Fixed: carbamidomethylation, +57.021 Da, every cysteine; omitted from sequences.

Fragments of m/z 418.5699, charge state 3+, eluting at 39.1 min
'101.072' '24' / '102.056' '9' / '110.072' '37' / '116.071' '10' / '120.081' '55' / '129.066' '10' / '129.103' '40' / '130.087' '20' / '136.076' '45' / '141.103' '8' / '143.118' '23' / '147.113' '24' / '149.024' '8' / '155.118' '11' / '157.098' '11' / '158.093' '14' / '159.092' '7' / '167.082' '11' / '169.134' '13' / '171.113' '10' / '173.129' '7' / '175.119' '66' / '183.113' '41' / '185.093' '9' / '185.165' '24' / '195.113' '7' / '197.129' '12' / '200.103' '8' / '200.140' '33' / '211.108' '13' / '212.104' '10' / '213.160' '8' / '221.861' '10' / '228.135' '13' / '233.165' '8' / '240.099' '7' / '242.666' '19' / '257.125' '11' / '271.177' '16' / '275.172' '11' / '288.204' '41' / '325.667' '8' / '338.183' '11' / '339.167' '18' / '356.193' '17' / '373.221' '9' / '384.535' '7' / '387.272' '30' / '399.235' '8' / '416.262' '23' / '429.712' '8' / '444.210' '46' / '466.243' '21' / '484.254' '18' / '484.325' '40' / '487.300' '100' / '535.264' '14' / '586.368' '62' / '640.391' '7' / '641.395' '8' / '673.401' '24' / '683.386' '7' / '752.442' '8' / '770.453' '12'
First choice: QVQQPSVAQLR
How sure: 99%
Elemental formula: C53H92N18O17
Error: -0.7 ppm
Protein: Pre-mRNA-splicing regulator WTAP (WTAP, Q15007)
Protein's organism: Homo sapiens
Observed mass: 1252.688 Da
Order taken from the database: Q1-V2
Peak labels: a1 at 101.072; internal VA-28 at 143.118; internal PS-28 at 157.098; y1-17 at 158.093; internal PS-18 at 167.082; internal VA at 171.113; y1 at 175.119; internal PS at 185.093; internal AQ at 200.103; a2 at 200.140; b2-17 at 211.108; b2 at 228.135; internal QQ at 257.125; y2-17 at 271.177; y2 at 288.204; b3-18 at 338.183; b3-17 at 339.167; b3 at 356.193; y3-17 at 399.235; y3 at 416.262; b4-18 at 466.243; b4 at 484.254; y4 at 487.300; y5 at 586.368; y6 at 673.401; y7-18 at 752.442; y7 at 770.453

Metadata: Sample source (organism): Homo sapiens. Conditions of this sample: material: bladder tissue; method: LC-MS/MS, Q Exactive HF. Cleaved with trypsin. Ions fragmented via HCD.